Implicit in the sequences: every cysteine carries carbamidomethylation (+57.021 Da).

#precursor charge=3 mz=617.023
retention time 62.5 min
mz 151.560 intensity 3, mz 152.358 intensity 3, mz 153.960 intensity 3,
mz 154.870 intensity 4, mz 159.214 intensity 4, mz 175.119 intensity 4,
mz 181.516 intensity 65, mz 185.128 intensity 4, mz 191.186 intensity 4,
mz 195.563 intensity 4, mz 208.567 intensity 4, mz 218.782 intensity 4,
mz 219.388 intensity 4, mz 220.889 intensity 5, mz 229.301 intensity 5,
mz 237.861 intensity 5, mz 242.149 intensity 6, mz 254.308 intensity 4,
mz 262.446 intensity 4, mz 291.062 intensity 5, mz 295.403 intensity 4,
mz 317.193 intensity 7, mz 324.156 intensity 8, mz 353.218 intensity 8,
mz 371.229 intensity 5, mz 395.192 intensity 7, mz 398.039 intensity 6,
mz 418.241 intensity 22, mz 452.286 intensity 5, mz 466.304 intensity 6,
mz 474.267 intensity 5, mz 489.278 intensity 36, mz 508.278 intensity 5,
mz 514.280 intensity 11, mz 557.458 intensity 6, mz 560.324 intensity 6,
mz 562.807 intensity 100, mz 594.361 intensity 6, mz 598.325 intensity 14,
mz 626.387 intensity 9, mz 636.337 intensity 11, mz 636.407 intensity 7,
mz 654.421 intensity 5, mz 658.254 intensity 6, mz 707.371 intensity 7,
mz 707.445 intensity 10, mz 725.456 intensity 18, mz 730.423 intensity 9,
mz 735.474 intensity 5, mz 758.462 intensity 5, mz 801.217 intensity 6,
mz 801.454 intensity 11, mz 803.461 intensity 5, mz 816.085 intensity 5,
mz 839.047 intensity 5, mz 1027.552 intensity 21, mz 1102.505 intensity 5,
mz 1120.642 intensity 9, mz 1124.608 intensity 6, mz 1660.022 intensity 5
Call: VGLTVLAAPPEALQATAAR
Assignment confidence: very high
Runners-up: none found
Mods: none; Molecular formula: C82H141N23O25; Monoisotopic mass: 1848.0469 Da; Bonds covered: 10 of 18; Observed mass: 1848.047 Da; Residues the ladder does not order: V1-T4, V5-A7, P10-E11, L13-Q14
Assigned peaks: y1 175.119, y3 317.193, y4 418.241, y5 489.278, y7 730.423, y8 801.454, y10 1027.552, y10++ 514.280, y11 1124.608, y11++ 562.807, y12++ 598.325, b4 371.229, b7 654.421, b8 725.456, b4-H2O 353.218, b5-H2O 452.286, b7-H2O 636.407, b8-H2O 707.445, LA internal 185.128, LQ internal 242.149, PPE internal 324.156, APPE internal 395.192, PPEAL internal 508.278, PPEALQ internal 636.337

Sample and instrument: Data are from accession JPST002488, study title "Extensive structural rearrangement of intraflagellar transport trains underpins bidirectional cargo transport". The sample is from Chlamydomonas reinhardtii. Recorded for this sample: strain: CC-4422 (dhc1b-3, mt+); genotype: dhc1b-3 temperature-sensitive dynein-2 heavy chain mutant; material: cilia; treatment: 34 °C for 10 hours, in situ DSSO cross-linking; medium: Tris-acetate-phosphate (TAP); extract: DSSO cross-linked peptides, size exclusion chromatography fraction; fraction: SEC C4. Cleaved with trypsin. Spectrometer: Orbitrap Eclipse.